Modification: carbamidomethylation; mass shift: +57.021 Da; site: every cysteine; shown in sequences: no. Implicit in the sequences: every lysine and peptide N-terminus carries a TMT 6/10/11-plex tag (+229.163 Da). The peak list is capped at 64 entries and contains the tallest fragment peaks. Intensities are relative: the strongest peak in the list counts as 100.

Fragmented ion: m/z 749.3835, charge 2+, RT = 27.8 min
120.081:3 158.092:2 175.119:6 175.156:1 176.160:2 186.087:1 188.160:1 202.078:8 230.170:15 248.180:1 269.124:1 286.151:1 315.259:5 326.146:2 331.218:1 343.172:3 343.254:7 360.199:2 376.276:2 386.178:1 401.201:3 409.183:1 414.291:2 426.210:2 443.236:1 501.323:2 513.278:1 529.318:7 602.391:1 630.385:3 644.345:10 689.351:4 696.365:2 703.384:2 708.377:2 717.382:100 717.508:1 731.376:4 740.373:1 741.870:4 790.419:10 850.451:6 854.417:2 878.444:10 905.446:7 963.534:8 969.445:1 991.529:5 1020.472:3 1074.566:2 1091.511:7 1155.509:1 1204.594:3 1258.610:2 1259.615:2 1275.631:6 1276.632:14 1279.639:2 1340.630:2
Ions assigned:
ion	m/z
y(1)	175.12
y(3)	360.20
y(7)	854.42
y(8)	969.45
y(10)	1155.51
b(1)	343.25
b(2)	414.29
b(3)	529.32
b(4)	644.35
b(5)	731.38
b(6)	878.44
b(7)	991.53
y(1)-NH3	158.09
y(2)-NH3	286.15
y(3)-NH3	343.17
y(4)-CH4SO	443.24
y(7)-CH4SO	790.42
y(8)-CH4SO	905.45
y(9)-CH4SO	1020.47
y(10)-CH4SO	1091.51
b(8)-CH4SO	1074.57
a(1)	315.26
a(3)	501.32
a(5)	703.38
a(6)	850.45
a(7)	963.53
parent-CH4SO++	717.38
parent-H2O++	740.37
Imm-F	120.08
cleaved tag	230.17
Likeliest peptide: LADDSFIM[Oxidation]GQR, confident, 99%
Molecular formula: C61[13C]4H105N16[15N]O21S; Monoisotopic mass: 1496.7496 Da; Error: +1.9 ppm; Share of listed intensity explained: 76%; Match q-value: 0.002; Observed mass: 1496.752 Da; Stretches of unproven order: G9-Q10

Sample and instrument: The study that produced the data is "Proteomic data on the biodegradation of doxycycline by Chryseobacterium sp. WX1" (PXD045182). Derived from Chryseobacterium sp. P567. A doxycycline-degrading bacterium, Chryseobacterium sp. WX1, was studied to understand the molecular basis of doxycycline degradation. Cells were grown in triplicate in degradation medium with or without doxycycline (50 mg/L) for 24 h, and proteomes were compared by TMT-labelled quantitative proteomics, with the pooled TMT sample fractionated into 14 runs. Digestion protease: trypsin. Fragmentation: HCD; instrument: Orbitrap Exploris 480.